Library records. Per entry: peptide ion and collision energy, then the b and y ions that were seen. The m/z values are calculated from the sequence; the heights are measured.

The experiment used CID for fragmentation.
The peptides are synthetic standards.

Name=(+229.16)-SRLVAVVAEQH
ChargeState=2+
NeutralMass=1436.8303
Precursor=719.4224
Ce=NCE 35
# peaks
284.135 [3.0] [y2] 413.178 [3.0] [y3] 428.284 [3.0] [b6^2+]
473.303 [2.0] [b2] 477.819 [6.0] [b7^2+] 484.215 [12.0] [y4]
513.337 [10.0] [b8^2+] 577.858 [27.0] [b9^2+] 583.283 [14.0] [y5]
586.387 [19.0] [b3] 641.888 [100.0] [b10^2+] 682.352 [4.0] [y6]
685.456 [7.0] [b4] 753.389 [5.0] [y7] 756.493 [6.0] [b5]
852.457 [2.0] [y8] 855.561 [20.0] [b6] 954.630 [28.0] [b7]
965.541 [2.0] [y9] 1025.667 [17.0] [b8] 1154.709 [36.0] [b9]
1282.768 [51.0] [b10]

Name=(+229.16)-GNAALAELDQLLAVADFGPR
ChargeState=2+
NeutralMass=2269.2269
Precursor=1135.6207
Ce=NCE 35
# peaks
329.193 [5.0] [y3] 401.235 [14.0] [b2] 472.272 [15.0] [b3]
476.262 [100.0] [y4] 529.803 [2.0] [y10^2+] 543.309 [42.0] [b4]
591.289 [3.0] [y5] 593.833 [1.0] [y11^2+] 656.393 [38.0] [b5]
662.326 [21.0] [y6] 707.888 [2.0] [y13^2+] 727.430 [36.0] [b6]
761.394 [22.0] [y7] 772.409 [1.0] [y14^2+] 807.928 [3.0] [y15^2+]
832.431 [32.0] [y8] 856.473 [42.0] [b7] 864.470 [5.0] [y16^2+]
899.989 [4.0] [y17^2+] 935.507 [2.0] [y18^2+] 945.515 [24.0] [y9]
969.557 [16.0] [b8] 992.529 [5.0] [y19^2+] 1058.599 [16.0] [y10]
1084.584 [95.0] [b9] 1186.658 [61.0] [y11] 1212.642 [18.0] [b10]
1301.685 [35.0] [y12] 1325.726 [26.0] [b11] 1414.769 [31.0] [y13]
1438.810 [39.0] [b12] 1509.847 [22.0] [b13] 1543.812 [46.0] [y14]
1608.916 [25.0] [b14] 1614.849 [27.0] [y15] 1679.953 [8.0] [b15]
1727.933 [16.0] [y16] 1794.980 [43.0] [b16] 1798.970 [10.0] [y17]
1870.007 [14.0] [y18] 1942.048 [14.0] [b17] 1984.050 [4.0] [y19]

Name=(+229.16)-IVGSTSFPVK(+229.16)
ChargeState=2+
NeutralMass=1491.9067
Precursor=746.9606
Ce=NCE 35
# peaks
343.254 [42.0] [b1] 376.276 [40.0] [y1] 442.323 [27.0] [b2]
475.344 [3.0] [y2] 499.344 [14.0] [b3] 572.397 [100.0] [y3]
586.376 [16.0] [b4] 687.424 [17.0] [b5] 719.465 [27.0] [y4]
774.456 [26.0] [b6] 806.497 [22.0] [y5] 907.545 [17.0] [y6]
921.524 [35.0] [b7] 994.577 [14.0] [y7] 1018.577 [3.0] [b8]
1051.599 [47.0] [y8] 1117.646 [17.0] [b9] 1150.667 [52.0] [y9]

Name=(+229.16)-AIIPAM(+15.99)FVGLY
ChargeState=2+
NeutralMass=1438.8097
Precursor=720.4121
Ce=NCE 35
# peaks
352.187 [7.7] [y3] 414.291 [7.7] [b2] 527.375 [100.0] [b3]
598.324 [7.7] [y5] 695.465 [7.7] [b5] 842.501 [30.8] [b6]
913.449 [61.5] [y8] 989.569 [23.1] [b7] 1088.638 [38.5] [b8]
1145.659 [38.5] [b9]

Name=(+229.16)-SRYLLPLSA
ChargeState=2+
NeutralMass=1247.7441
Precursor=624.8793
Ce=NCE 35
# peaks
177.087 [1.0] [y2] 375.229 [8.0] [b4^2+] 387.224 [20.0] [y4]
431.771 [29.0] [b5^2+] 466.782 [5.0] [y8^2+] 473.303 [4.0] [b2]
480.297 [59.0] [b6^2+] 500.308 [4.0] [y5] 536.839 [100.0] [b7^2+]
580.355 [88.0] [b8^2+] 636.367 [2.0] [b3] 749.451 [12.0] [b4]
862.535 [66.0] [b5] 932.556 [2.0] [y8] 1072.672 [16.0] [b7]

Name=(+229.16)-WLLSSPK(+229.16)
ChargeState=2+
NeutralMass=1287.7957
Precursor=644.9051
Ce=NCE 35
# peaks
376.276 [16.0] [y1] 416.250 [60.0] [b1] 473.328 [97.0] [y2]
529.334 [100.0] [b2] 560.361 [27.0] [y3] 647.393 [2.0] [y4]
729.450 [31.0] [b4] 760.477 [71.0] [y5] 816.482 [28.0] [b5]
873.561 [66.0] [y6] 913.534 [2.0] [b6]

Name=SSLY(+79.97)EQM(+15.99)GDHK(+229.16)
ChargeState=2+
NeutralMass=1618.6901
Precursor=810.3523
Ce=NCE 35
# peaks
288.155 [3.0] [b3] 376.276 [62.0] [y1] 416.713 [6.0] [y5^2+]
480.742 [7.0] [y6^2+] 513.335 [82.0] [y2] 531.185 [19.0] [b4]
545.263 [10.0] [y7^2+] 622.718 [11.0] [b10^2+] 628.362 [17.0] [y3]
660.228 [14.0] [b5] 666.778 [55.0] [y8^2+] 685.383 [57.0] [y4]
723.320 [62.0] [y9^2+] 766.836 [68.0] [y10^2+] 788.286 [100.0] [b6]
832.418 [20.0] [y5] 935.322 [8.0] [b7] 960.477 [11.0] [y6]
992.343 [3.0] [b8] 1089.520 [18.0] [y7] 1107.370 [15.0] [b9]
1244.429 [17.0] [b10] 1332.549 [3.0] [y8] 1445.633 [7.0] [y9]

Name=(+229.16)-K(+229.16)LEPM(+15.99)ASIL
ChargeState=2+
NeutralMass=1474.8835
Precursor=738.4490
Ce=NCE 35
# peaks
537.325 [10.3] [b5^2+] 572.844 [24.1] [b6^2+] 587.428 [6.9] [b1]
616.360 [82.8] [b7^2+] 647.343 [17.2] [y6] 672.902 [100.0] [b8^2+]
700.512 [3.4] [b2] 829.555 [34.5] [b3]

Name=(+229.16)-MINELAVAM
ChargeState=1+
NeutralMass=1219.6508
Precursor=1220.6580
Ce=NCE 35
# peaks
361.211 [2.0] [b1] 474.295 [4.0] [b2] 588.338 [5.0] [b3]
717.380 [25.0] [b4] 830.464 [39.0] [b5] 901.501 [80.0] [b6]
1000.570 [100.0] [b7] 1071.607 [66.0] [b8]

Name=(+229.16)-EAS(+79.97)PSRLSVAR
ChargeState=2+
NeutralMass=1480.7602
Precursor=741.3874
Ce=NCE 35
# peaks
246.156 [2.0] [y2] 345.224 [8.0] [y3] 359.213 [36.0] [b1]
430.250 [22.0] [b2] 432.257 [16.0] [y4] 443.267 [3.0] [y8^2+]
525.763 [4.0] [b7^2+] 526.766 [9.0] [y9^2+] 545.341 [27.0] [y5]
562.285 [6.0] [y10^2+] 569.279 [6.0] [b8^2+] 597.248 [1.0] [b3]
618.813 [5.0] [b9^2+] 654.332 [18.0] [b10^2+] 701.442 [100.0] [y6]
781.333 [2.0] [b5] 788.474 [1.0] [y7] 885.526 [80.0] [y8]
937.434 [20.0] [b6] 1050.518 [14.0] [b7] 1052.525 [18.0] [y9]
1123.562 [32.0] [y10] 1137.550 [2.0] [b8] 1236.619 [2.0] [b9]
1307.656 [19.0] [b10]

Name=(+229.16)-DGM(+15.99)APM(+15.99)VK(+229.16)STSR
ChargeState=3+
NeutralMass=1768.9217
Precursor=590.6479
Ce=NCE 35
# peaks
345.197 [100.0] [b1] 575.826 [100.0] [y8^2+] 713.373 [100.0] [y11^2+]
807.489 [100.0] [y5]

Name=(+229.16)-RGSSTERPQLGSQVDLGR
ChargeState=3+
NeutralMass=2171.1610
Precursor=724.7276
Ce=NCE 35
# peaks
344.193 [5.3] [y6^2+] 345.224 [75.4] [y3] 386.271 [3.5] [b1]
424.227 [3.5] [b6^2+] 443.293 [1.8] [b2] 460.251 [1.8] [y4]
472.762 [1.8] [y9^2+] 502.278 [14.0] [b7^2+] 559.320 [1.8] [y5]
585.317 [1.8] [y11^2+] 614.833 [1.8] [b9^2+] 663.368 [12.3] [y12^2+]
671.375 [15.8] [b10^2+] 687.378 [1.8] [y6] 699.886 [3.5] [b11^2+]
743.402 [1.8] [b12^2+] 774.410 [1.8] [y7] 807.431 [5.3] [b13^2+]
831.432 [8.8] [y8] 847.447 [8.8] [b6] 856.966 [5.3] [b14^2+]
865.445 [7.0] [y16^2+] 893.956 [15.8] [y17^2+] 914.479 [100.0] [b15^2+]
944.516 [3.5] [y9] 971.021 [3.5] [b16^2+] 999.532 [8.8] [b17^2+]
1169.627 [10.5] [y11]